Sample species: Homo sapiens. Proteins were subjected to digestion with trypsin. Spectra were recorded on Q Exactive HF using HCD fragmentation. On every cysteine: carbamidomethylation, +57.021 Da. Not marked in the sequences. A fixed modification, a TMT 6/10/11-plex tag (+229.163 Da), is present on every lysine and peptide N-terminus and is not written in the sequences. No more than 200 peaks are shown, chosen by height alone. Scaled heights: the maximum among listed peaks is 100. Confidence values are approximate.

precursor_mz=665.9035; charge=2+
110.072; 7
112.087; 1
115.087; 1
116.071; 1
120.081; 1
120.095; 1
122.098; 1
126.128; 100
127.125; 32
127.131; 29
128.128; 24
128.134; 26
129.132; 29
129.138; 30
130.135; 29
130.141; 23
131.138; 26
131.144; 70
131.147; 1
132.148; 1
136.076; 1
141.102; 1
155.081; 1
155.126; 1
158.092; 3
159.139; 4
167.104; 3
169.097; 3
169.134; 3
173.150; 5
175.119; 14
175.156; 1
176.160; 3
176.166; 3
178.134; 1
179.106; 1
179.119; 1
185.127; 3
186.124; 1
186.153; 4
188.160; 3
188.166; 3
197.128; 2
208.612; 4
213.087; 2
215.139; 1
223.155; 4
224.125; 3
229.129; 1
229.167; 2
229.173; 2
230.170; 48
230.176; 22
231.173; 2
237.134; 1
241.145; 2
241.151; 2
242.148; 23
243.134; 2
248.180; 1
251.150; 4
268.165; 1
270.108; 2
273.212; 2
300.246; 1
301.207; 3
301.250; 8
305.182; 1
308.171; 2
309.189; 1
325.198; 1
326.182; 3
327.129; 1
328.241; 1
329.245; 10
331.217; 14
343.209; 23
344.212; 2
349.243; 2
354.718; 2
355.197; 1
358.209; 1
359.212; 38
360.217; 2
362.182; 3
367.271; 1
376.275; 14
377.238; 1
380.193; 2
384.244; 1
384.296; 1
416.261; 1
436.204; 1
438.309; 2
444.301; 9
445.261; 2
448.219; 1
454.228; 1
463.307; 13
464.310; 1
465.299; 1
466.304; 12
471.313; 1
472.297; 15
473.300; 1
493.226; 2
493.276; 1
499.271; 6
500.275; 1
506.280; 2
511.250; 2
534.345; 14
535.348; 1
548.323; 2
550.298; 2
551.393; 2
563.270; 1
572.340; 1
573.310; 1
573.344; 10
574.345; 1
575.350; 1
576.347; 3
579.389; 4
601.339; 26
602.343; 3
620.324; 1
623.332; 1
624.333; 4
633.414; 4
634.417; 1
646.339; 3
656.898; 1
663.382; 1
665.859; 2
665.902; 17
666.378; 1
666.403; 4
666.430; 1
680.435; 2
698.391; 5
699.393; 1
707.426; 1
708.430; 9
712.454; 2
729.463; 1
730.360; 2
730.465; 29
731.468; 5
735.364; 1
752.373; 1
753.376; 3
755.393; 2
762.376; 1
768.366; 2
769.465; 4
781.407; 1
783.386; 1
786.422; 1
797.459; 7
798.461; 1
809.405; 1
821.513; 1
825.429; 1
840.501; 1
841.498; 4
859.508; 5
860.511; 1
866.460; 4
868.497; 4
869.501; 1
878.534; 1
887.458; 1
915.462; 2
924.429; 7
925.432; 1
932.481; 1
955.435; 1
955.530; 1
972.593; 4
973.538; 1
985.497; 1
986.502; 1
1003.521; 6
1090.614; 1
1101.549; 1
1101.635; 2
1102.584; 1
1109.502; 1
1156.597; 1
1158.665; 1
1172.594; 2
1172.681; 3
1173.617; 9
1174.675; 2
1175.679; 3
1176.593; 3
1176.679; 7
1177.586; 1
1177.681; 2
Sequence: EIEPVASK
Assignment confidence: very strong, 99%
Close rivals: none found
PTMs: only the fixed ones | Elemental formula: C54[13C]8H105N11[15N]2O18 | Theoretical neutral mass: 1329.7910 Da | Matched intensity: 65% | Bond coverage: 7 of 7
Interpreted peaks: 376.275 y1, 463.307 y2, 534.345 y3, 633.414 y4, 730.465 y5, 859.508 y6, 972.593 y7, 359.212 b1, 472.297 b2, 601.339 b3, 698.391 b4, 797.459 b5, 868.497 b6, 955.530 b7, 712.454 y5-H2O, 841.498 y6-H2O, 331.217 a1, 444.301 a2, 573.344 a3, 769.465 a5, 840.501 a6, 656.898 p-H2O^2, 665.902 p^2, 268.165 internal PVA, 355.197 internal PVAS, 230.170 whole tag, 126.128 reporter, 127.125 reporter, 127.131 reporter, 128.128 reporter, 128.134 reporter, 129.132 reporter, 129.138 reporter, 130.135 reporter, 130.141 reporter, 131.138 reporter, 131.144 reporter, 131.147 reporter, 132.148 reporter iso1, 231.173 whole tag iso1, 360.217 b1 iso1, 464.310 y2 iso1, 473.300 b2 iso1, 535.348 y3 iso1, 574.345 a3 iso1, 575.350 a3 iso2, 602.343 b3 iso1, 634.417 y4 iso1, 666.403 p^2 iso1, 699.393 b4 iso1, 731.468 y5 iso1, 798.461 b5 iso1, 860.511 y6 iso1, 869.501 b6 iso1
Probably co-isolated: FENYGDK, 2+, precursor 665.86. Ions: 506.280 b2, 548.323 y3, 620.324 b3, 783.386 b4, 825.429 y5, 955.435 b6